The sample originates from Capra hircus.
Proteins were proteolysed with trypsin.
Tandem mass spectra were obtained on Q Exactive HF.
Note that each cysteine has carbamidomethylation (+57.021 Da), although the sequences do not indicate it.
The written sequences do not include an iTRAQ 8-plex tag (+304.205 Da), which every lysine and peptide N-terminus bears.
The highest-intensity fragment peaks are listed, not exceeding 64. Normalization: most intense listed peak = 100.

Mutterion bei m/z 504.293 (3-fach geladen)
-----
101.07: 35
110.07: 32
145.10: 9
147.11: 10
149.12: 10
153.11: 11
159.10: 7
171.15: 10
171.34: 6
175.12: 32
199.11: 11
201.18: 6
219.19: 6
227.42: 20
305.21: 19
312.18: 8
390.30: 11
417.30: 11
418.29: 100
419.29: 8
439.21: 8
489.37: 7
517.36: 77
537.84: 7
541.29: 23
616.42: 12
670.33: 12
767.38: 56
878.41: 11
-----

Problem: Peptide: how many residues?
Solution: 10 residues.

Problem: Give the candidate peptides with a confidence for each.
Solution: IVVQPETQHR
Certainty: 99%

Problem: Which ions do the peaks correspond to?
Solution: 418.29 [b1]; 517.36 [b2]; 767.38 [y6]; 101.07 [immonium Q]; 175.12 [y1]; 110.07 [immonium H]; 541.29 [y4]; 670.33 [y5]; 390.30 [a1]; 878.41 [y7-NH3]; 439.21 [y7-H2O(2+)]; 312.18 [y2]; 489.37 [a2]

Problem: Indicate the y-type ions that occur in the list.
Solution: y1, y2, y4, y5 and y6.

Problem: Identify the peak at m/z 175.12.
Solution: The peak at m/z 175.12 is assigned to y1, which represents the last residue (R), charge 1+.